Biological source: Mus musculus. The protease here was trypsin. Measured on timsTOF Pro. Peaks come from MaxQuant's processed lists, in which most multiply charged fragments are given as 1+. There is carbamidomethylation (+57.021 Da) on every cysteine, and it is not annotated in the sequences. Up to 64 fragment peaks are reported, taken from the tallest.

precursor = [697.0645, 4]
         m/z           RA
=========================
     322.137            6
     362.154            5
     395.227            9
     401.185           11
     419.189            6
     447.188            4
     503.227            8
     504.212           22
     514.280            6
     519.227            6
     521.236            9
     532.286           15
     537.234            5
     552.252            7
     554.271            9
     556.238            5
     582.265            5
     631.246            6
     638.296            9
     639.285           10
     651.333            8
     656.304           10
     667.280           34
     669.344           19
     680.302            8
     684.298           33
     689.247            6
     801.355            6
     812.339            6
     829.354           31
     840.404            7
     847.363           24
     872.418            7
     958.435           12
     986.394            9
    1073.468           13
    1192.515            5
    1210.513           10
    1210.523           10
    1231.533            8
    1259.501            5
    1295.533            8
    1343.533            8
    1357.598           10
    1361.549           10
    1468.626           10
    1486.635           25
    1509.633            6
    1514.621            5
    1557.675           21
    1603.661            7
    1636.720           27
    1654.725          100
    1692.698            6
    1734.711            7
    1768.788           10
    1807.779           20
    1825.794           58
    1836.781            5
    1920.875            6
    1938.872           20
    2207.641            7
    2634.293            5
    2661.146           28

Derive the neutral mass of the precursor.
Subtract 1.00728 from the m/z and multiply the result by 4: 2784.229 Da.

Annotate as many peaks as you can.
395.227: y3 +TFK
532.286: y4 +H
669.344: y5 +H
958.435: y8 +SSD
1073.468: y9 +D
537.234: y9++
1210.523: y10 +H
1357.598: y11 +F
1486.635: y12 +E
1557.675: y13 +A
1654.725: y14 +P
552.252: y14+++
1768.788: y15 +N
1825.794: y16 +G
1938.872: y17 +L
521.236: b5
684.298: b6 +Y
847.363: b7 +Y
514.280: y4-H2O
651.333: y5-H2O
1192.515: y10-H2O
1468.626: y12-H2O
1636.720: y14-H2O
1807.779: y16-H2O
1920.875: y17-H2O
447.188: b4-NH3
503.227: b5-H2O
504.212: b5-NH3
667.280: b6-NH3
829.354: b7-H2O
656.304: a6
582.265: int PAEFH

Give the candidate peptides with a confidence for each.
QATYGYYLGNPAEFHDSSDHHTFK
Confidence in the match: 99%